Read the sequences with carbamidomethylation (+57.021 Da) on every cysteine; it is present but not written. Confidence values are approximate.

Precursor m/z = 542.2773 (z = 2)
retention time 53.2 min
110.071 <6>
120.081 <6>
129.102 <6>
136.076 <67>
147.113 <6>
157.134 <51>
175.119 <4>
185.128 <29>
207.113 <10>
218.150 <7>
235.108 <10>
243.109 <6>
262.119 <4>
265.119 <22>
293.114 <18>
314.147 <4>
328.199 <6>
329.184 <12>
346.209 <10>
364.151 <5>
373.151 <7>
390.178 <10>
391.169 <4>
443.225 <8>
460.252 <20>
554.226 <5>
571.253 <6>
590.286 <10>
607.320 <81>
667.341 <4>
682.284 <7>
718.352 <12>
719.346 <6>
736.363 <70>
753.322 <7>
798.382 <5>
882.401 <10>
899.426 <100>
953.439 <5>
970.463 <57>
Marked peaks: 147.113 = y1; 218.150 = y2; 346.209 = y3; 460.252 = y4; 607.320 = y5; 736.363 = y6; 899.426 = y7; 970.463 = y8; 185.128 = b2; 129.102 = y1-H2O; 328.199 = y3-H2O; 329.184 = y3-NH3; 443.225 = y4-NH3; 718.352 = y6-H2O; 882.401 = y7-NH3; 953.439 = y8-NH3; 157.134 = a2; 207.113 = internal AY-CO; 235.108 = internal AY; 243.109 = internal NQ; 262.119 = internal FN; 265.119 = internal YE-CO; 293.114 = internal YE; 314.147 = internal NQA; 364.151 = internal AYE; 390.178 = internal FNQ; 554.226 = internal YEFN; 120.081 = immonium F; 136.076 = immonium Y
Candidates, best first:
#1 LAYEFNQAK, probability 0.99
Formula: C50H74N12O15; Monoisotopic mass: 1082.5397 Da; Precursor error: +0.4 ppm; Matched intensity: 91%; Bonds covered: 8 of 8; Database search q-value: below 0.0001; From protein: Uncharacterized protein (g.38886, A0A1B6F232); Order not shown by the fragments: none

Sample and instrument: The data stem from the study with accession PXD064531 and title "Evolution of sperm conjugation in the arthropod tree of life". Experimental condition: organism: Cuerna striata; material: spermatostyles (pooled from several males); extract: SDS-PAGE gel slice, in-gel tryptic digest; fraction: gel slice 2. Proteolysis was carried out with trypsin. MS used: Orbitrap Fusion Lumos.